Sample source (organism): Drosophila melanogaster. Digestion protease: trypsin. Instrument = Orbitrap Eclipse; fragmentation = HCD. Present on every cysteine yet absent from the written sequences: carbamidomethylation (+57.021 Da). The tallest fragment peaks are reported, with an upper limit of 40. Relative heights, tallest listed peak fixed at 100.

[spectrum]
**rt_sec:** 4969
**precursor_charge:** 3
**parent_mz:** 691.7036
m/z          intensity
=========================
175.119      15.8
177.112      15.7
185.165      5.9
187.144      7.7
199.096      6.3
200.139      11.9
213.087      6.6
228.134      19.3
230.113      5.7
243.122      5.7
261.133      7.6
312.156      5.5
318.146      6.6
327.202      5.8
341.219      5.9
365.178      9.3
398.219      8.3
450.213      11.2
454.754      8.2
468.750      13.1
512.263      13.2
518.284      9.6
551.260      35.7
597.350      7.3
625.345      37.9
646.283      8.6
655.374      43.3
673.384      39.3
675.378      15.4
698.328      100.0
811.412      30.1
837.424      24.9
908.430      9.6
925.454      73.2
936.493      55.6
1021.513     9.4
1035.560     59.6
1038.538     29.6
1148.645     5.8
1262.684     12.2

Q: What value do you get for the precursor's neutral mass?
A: 2072.089 Da [(m/z − 1.00728) × 3].

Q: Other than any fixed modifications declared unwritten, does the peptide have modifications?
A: Modifications to report: none.

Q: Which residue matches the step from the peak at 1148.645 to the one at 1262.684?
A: The spacing of 114.039 matches asparagine (N), whose residue mass is 114.043.

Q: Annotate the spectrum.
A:
175.119,y1
450.213,y4
551.260,y5
698.328,y6
811.412,y7
925.454,y8
1038.538,y9
398.219,b3
512.263,b4
625.345,b5
837.424,b7
936.493,b8
468.750,b8^2+
1035.560,b9
518.284,b9^2+
1148.645,b10
1262.684,b11
908.430,y8-NH3
1021.513,y9-NH3
597.350,a5
200.139,internal-NL-CO
213.087,internal-PD
228.134,internal-NL
312.156,internal-PDV
327.202,internal-VIN
341.219,internal-INI

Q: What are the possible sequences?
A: FIHNLPDVVINIFTSGMR
Match confidence: 99%
Runners-up: nothing close

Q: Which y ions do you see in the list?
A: y1, y4, y5, y6, y7, y8 and y9.

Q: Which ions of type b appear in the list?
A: b3, b4, b5, b7, b8, b9, b10 and b11.